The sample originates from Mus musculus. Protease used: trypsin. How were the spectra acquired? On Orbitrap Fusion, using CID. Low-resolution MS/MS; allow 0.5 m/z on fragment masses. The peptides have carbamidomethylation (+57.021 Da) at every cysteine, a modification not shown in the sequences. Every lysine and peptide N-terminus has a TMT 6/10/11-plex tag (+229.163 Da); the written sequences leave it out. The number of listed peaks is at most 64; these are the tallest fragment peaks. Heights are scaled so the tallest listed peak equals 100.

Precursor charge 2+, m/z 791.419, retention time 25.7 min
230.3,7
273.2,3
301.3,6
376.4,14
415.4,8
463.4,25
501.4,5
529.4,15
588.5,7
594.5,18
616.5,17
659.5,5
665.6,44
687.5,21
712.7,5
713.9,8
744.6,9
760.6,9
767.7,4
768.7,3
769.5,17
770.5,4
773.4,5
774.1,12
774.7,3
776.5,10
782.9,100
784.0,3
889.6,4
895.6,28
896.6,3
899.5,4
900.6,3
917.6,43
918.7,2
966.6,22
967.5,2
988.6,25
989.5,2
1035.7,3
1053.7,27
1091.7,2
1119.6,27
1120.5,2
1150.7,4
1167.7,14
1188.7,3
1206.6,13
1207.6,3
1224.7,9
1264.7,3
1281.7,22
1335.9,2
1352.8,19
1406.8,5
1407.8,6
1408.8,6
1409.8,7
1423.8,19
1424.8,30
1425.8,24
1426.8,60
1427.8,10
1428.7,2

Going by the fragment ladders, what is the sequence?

The neutral mass is 1580.823 Da for the 2+ precursor at m/z 791.419.

y ions, from the C-terminus, starting at water plus a proton (19.018):
y1 376.4: +357.4 = K(+229.16)
y2 463.4: +87.0 = S
y3 594.5: +131.1 = M
y4 665.6: +71.1 = A
y6 895.6: +230.0 = a mass that would fit D + D, or E + T, or M + V
y7 966.6: +71.0 = A
y8 1053.7: +87.1 = S
y9 1167.7: +114.0 = N
y10 1281.7: +114.0 = N
Taking the last y ion from MH+ leaves 300.1 = A with the terminal +229.16

With a proton (1.007) as the starting point, the b ladder from the N-terminus reads:
b1 301.3: +300.3 = A with the terminal +229.16
b2 415.4: +114.1 = N
b3 529.4: +114.0 = N
b4 616.5: +87.1 = S
b5 687.5: +71.0 = A
b7 917.6: +230.1 = a mass that would fit D + D, or E + T, or M + V
b8 988.6: +71.0 = A
b9 1119.6: +131.0 = M
b10 1206.6: +87.0 = S
From the last b ion to the whole peptide (MH+, less water): 357.2 = K(+229.16)

The steps fix ANNSA[gap 230.1]AMSK, where a mass stands for residues that they leave open.

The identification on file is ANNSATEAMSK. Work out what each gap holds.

The gap of 230.1 is TE, calculated 230.090.
Calculated mass 1580.823 Da; observed 1580.823 Da.

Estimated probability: 0.99
Matched peaks:
273.2 → a1+
301.3 → b1+
376.4 → y1+
415.4 → b2+
463.4 → y2+
501.4 → a3+
529.4 → b3+
588.5 → a4+
594.5 → y3+
616.5 → b4+
659.5 → a5+
665.6 → y4+
687.5 → b5+
776.5 → y5-H2O+
889.6 → a7+
895.6 → y6+
896.6 → y6+ isotope
899.5 → b7-H2O+
917.6 → b7+
918.7 → b7+ isotope
966.6 → y7+
967.5 → y7+ isotope
988.6 → b8+
989.5 → b8+ isotope
1035.7 → y8-H2O+
1053.7 → y8+
1091.7 → a9+
1119.6 → b9+
1120.5 → b9+ isotope
1150.7 → y9-NH3+
1167.7 → y9+
1188.7 → b10-H2O+
1206.6 → b10+
1207.6 → b10+ isotope
1264.7 → y10-NH3+
1281.7 → y10+